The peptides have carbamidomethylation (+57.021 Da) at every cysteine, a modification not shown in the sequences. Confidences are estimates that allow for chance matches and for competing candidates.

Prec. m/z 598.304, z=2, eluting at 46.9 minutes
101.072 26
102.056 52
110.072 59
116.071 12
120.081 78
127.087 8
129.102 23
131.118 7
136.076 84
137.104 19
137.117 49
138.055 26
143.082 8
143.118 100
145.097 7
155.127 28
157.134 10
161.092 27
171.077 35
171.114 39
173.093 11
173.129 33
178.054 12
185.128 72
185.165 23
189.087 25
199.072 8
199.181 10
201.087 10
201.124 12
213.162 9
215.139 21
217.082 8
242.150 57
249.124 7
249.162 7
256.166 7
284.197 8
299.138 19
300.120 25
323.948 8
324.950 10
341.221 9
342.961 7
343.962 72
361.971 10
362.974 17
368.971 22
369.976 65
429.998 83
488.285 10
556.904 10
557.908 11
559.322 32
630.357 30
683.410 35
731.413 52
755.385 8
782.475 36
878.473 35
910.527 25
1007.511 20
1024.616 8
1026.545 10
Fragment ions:
185.128: y1+
242.150: y2+
341.221: y3+
488.285: y4+
559.322: y5+
630.357: y6+
731.413: y7+
878.473: y8+
1007.511: y9+
189.087: b2+
171.077: b2-H2O+
300.120: b3-H2O+
161.092: a2+
102.056: imm(E)
120.081: imm(F)
Proposed peptides:
1. TSEFTAAFVGR[+10.0083] [99%]
Modifications: a heavy SILAC label on R11 | Calculated monoisotopic mass: 1194.5909 Da | Matched intensity: 33% | Cleavages seen: 9 of 10 | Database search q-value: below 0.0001 | Protein: Importin-9 (IPO9, Q96P70) | Residues: 755-765 | Order taken from the database: T1-S2

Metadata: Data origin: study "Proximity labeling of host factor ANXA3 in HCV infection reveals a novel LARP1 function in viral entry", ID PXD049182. Sample conditions: organism: Homo sapiens; hepatitis C virus; strain: Huh7.5; material: cell lysate streptavidin pull-down; extract: biotinylated proteins, streptavidin enrichment, in-gel trypsin digest. The enzyme used for digestion was trypsin. Setup: Q Exactive, HCD.